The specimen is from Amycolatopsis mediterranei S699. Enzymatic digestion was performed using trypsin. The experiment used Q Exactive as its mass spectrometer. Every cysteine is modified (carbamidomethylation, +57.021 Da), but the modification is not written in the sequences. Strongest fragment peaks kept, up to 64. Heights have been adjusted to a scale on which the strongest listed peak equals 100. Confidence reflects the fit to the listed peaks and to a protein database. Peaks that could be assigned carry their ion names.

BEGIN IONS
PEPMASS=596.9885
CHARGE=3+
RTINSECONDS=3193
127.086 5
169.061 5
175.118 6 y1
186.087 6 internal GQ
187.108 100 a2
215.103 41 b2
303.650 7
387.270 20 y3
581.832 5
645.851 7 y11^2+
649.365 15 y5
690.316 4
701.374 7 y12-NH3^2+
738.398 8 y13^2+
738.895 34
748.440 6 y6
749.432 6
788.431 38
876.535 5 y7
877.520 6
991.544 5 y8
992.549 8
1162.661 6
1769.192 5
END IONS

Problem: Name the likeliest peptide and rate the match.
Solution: DVVGQEGLDKVFDVLR, probability 99%

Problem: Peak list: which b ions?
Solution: b2.

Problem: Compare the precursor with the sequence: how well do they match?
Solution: A theoretical m/z of 596.9879 puts the error at +1.1 ppm.

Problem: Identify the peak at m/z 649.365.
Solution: Assignment for m/z 649.365: y5, i.e. the last 5 residues (FDVLR), charge 1+.